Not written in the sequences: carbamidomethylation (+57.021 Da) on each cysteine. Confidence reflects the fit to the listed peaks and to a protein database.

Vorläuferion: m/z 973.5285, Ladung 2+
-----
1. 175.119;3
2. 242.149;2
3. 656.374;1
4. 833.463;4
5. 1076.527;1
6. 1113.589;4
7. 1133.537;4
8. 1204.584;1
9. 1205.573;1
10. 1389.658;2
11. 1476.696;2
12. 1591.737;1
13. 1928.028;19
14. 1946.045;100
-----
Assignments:
175.119,y1 +R
656.374,y6
1113.589,y11
833.463,b7
1946.045,precursor
Top hit: RPHTLIDASGLEVGLPDR - toss-up, 60%
Observed mass: 1945.042 Da

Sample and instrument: Organism of origin: Enterobacter cloacae. Conditions of this sample: strain: ATCC 23355; material: cell lysate; extract: streptavidin enrichment of click-labelled proteins. Protease for the digest: trypsin. MS/MS acquired on Q Exactive Plus. Processing: isotope clusters collapsed and converted to charge 1; other peaks left as measured.